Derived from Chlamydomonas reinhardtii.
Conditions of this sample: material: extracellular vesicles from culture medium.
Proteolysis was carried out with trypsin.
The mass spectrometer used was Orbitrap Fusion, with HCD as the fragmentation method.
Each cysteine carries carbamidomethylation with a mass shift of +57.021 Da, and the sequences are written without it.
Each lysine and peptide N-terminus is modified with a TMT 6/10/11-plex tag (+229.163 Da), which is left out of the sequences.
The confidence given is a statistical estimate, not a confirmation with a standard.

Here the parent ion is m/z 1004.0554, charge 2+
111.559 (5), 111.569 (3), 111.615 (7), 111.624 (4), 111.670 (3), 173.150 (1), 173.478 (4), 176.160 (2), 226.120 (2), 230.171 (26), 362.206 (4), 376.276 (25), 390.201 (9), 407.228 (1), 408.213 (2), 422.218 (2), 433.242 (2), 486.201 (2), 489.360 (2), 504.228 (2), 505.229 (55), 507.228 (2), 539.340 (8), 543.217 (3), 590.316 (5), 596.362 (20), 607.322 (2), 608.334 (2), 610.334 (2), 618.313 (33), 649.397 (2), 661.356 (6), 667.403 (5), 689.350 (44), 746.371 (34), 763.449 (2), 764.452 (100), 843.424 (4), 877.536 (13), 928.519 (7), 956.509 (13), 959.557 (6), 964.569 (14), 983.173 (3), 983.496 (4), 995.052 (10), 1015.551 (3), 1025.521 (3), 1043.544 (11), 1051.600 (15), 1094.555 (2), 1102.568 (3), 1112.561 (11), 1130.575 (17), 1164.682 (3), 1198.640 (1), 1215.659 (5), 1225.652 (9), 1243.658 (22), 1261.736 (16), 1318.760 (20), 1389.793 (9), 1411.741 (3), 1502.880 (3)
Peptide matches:
#1 CDLAGPLSSLPAGYK [99%]
Calculated monoisotopic mass: 2006.0912 Da; Precursor mass error: +2.5 ppm; Intensity explained: 89%; Cleavages seen: 14 of 14; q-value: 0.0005; Source protein: Uncharacterized protein (CHLRE_09g406600v5, A8J7S1); Species: Chlamydomonas reinhardtii; Neutral mass: 2006.096 Da; Residues the ladder does not order: none
Fragment annotation:
764.452: y5
505.229: b2
689.350: b4
746.371: b5
618.313: b3
230.171: cleaved tag
376.276: y1
1243.658: b10
596.362: y3
1318.760: y11
1130.575: b9
1261.736: y10
1051.600: y8
964.569: y7
877.536: y6
956.509: b7
1043.544: b8
1112.561: b9-H2O
995.052: p-H2O^2
390.201: b1
1225.652: b10-H2O
1389.793: y12
539.340: y2
928.519: a7
661.356: a4
590.316: a3
1215.659: a10
667.403: y4
362.206: a1
843.424: b6
1025.521: b8-H2O
1015.551: a8
1502.880: y13
1164.682: y9
1411.741: b12
226.120: internal AGP